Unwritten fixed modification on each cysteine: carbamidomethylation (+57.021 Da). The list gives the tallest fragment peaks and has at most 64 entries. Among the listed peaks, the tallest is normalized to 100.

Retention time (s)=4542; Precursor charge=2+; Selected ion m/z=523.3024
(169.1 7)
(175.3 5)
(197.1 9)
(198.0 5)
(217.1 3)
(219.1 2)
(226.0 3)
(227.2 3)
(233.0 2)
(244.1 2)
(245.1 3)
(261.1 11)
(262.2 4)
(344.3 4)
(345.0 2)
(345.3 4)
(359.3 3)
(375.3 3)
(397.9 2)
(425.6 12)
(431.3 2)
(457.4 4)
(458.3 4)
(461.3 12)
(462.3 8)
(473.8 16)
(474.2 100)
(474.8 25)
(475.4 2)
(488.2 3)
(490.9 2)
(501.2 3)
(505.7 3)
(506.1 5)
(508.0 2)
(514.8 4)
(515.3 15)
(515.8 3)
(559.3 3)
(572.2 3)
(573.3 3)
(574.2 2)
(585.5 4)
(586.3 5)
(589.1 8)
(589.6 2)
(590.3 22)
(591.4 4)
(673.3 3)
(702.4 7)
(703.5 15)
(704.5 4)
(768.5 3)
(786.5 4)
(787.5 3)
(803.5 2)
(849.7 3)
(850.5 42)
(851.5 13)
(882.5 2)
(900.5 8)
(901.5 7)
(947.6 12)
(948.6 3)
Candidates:
1. VPFLQSINK (confident, 99%)
Elemental formula: C49H80N12O13 | Calculated mass: 1044.5968 Da | Protein match: Uncharacterized protein (AB1Y20_006577, A0AB34IY60) | Location: 38-46 | Protein's organism: Prymnesium parvum | Residues whose order the peaks leave open: L4-Q5, S6-I7, N8-K9
Ions assigned: 169.1 is a2 | 197.1 is b2 | 244.1 is y2-NH3 | 261.1 is y2 | 344.3 is b3 | 425.6 is y7(2+) | 461.3 is y4 | 474.2 is y8(2+) | 515.3 is precursor-NH3(2+) | 585.5 is b5 | 702.4 is y6 | 882.5 is b8-NH3

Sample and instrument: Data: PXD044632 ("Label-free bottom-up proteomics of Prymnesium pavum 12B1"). The sample is from Prymnesium parvum. Sample conditions: strain: 12B1; material: lyophilized cell pellet; extract: tryptic peptides (urea/SDS lysate). Proteolytic enzyme: trypsin. Acquisition: CID on Orbitrap Fusion. MS2 resolution: low (0.5 m/z tolerance).